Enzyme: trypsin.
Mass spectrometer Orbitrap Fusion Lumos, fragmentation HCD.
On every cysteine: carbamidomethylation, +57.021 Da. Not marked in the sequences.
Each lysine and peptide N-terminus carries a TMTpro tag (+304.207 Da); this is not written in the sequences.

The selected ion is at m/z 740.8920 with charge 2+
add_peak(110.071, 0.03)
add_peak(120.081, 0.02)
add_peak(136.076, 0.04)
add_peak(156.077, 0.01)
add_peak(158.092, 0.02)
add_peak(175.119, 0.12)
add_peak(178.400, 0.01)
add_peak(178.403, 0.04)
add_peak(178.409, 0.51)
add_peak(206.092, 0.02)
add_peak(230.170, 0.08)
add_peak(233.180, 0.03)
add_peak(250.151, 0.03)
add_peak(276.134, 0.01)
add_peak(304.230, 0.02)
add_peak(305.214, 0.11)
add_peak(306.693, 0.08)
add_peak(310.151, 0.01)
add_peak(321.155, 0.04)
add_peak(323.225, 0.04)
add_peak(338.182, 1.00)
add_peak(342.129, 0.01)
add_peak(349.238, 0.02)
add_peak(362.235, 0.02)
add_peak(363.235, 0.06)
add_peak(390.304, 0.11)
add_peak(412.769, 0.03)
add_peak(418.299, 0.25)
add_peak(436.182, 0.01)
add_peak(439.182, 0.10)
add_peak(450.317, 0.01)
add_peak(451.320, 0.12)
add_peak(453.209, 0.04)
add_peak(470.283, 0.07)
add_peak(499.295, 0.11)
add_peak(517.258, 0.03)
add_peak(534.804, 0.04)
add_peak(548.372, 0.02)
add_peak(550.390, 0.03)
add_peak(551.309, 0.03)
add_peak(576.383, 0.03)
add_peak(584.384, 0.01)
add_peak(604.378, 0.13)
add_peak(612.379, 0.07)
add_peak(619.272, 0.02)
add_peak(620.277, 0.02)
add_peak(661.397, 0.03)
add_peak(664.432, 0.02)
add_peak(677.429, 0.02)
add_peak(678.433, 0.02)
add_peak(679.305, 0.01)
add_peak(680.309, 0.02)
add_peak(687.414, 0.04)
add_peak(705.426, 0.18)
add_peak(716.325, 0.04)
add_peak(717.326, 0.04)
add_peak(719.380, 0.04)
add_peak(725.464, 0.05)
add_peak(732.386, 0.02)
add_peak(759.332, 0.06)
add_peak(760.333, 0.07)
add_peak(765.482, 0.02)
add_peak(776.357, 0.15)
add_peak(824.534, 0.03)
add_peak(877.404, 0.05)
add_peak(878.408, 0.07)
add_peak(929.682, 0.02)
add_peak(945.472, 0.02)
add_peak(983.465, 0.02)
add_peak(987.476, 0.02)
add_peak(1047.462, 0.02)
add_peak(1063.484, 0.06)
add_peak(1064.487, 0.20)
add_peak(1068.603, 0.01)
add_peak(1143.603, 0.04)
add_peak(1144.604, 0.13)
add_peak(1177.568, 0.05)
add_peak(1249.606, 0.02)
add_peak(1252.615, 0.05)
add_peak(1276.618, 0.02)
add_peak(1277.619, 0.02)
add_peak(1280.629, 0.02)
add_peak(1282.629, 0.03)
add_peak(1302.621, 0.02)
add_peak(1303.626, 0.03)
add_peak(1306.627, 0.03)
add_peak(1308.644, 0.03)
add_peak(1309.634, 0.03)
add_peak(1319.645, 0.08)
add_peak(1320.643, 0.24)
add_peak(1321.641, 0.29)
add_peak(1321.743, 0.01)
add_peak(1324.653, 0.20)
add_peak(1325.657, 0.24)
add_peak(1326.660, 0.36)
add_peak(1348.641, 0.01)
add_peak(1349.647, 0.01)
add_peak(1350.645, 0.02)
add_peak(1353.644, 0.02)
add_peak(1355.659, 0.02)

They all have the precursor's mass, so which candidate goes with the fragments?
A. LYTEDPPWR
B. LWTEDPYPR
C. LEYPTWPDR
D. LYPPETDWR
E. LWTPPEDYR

Choice E, LWTPPEDYR. b and y ions matched to peaks: 3 for A, 7 for B, 3 for C, 3 for D and 11 for E.

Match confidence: very strong
Ion assignments:
- 175.119: y(1) +R
- 338.182: y(2) +Y
- 453.209: y(3) +D
- 679.305: y(5) +PE
- 776.357: y(6) +P
- 877.404: y(7) +T
- 1063.484: y(8) +W
- 418.299: b(1) +L
- 604.378: b(2) +W
- 705.426: b(3) +T
- 1143.603: b(7)
- 158.092: y(1)-NH3
- 321.155: y(2)-NH3
- 436.182: y(3)-NH3
- 759.332: y(6)-NH3
- 687.414: b(3)-H2O
- 390.304: a(1)
- 576.383: a(2)
- 677.429: a(3)
- 342.129: int. PED
- 439.182: int. PPED
- 136.076: imm Y
- 305.214: intact tag